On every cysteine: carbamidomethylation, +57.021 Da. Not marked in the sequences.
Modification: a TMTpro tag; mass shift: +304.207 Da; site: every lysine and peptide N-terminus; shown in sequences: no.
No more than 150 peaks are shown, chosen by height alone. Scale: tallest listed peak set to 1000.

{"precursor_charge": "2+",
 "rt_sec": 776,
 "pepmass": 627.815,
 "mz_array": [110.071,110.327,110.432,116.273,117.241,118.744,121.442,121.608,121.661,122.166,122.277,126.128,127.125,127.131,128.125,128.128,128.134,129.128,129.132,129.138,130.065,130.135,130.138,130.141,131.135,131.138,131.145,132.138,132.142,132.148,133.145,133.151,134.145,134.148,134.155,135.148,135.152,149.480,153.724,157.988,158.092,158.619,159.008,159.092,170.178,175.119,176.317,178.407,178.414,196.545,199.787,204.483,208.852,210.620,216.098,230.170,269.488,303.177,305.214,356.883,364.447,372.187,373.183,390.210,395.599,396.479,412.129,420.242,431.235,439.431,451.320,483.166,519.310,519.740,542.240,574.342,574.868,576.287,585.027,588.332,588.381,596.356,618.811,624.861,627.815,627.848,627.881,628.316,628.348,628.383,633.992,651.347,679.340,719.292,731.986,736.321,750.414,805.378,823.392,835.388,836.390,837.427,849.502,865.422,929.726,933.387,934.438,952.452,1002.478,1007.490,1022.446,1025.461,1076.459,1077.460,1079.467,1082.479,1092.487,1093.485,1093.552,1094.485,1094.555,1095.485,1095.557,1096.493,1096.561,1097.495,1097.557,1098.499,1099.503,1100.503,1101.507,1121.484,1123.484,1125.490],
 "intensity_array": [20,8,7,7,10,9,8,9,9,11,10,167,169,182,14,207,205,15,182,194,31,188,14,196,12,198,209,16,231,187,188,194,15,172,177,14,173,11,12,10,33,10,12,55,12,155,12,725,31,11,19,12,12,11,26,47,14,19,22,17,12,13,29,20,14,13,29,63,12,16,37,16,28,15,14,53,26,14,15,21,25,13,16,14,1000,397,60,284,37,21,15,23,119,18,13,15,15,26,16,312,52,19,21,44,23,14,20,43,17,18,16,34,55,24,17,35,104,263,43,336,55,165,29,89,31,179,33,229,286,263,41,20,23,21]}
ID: DVCWSQR, 0.99
Chemical formula: C47[13C]7H84N14[15N]2O16S
Protein match: Latent-transforming growth factor beta-binding protein 3 (LTBP3, Q9NS15)
Location: 1136-1142
Protein's organism: Homo sapiens
Order taken from the database: none
Annotated peaks: 175.119 y1; 303.177 y2; 390.210 y3; 576.287 y4; 736.321 y5; 835.388 y6; 420.242 b1; 519.310 b2; 679.340 b3; 865.422 b4; 952.452 b5; 158.092 y1-NH3; 373.183 y3-NH3; 719.292 y5-NH3; 934.438 b5-H2O; 651.347 a3; 837.427 a4; 618.811 parent-H2O²⁺; 627.815 parent²⁺; 159.092 imm. W; 305.214 whole tag; 126.128 reporter; 127.125 reporter; 127.131 reporter; 128.125 reporter; 128.128 reporter; 128.134 reporter; 129.128 reporter; 129.132 reporter; 129.138 reporter; 130.135 reporter; 130.138 reporter; 130.141 reporter; 131.135 reporter; 131.138 reporter; 131.145 reporter; 132.138 reporter; 132.142 reporter; 132.148 reporter; 133.145 reporter; 133.151 reporter; 134.145 reporter; 134.148 reporter; 134.155 reporter; 135.148 reporter; 135.152 reporter; 628.316 parent²⁺+i; 836.390 y6+i

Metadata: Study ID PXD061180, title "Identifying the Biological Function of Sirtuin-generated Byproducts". The sample was taken from Homo sapiens. Sample conditions: strain: HCT116; material: cell lysate; extract: soluble fraction after 48-58 °C heat gradient; multiplexed treatments: water control, O-acetyl-ADP-ribose, ADP-ribose, nicotinamide, NAD, AMP (1 mM each). For digestion, trypsin was used. Fragmentation was carried out by HCD, with Orbitrap Fusion Lumos as the instrument.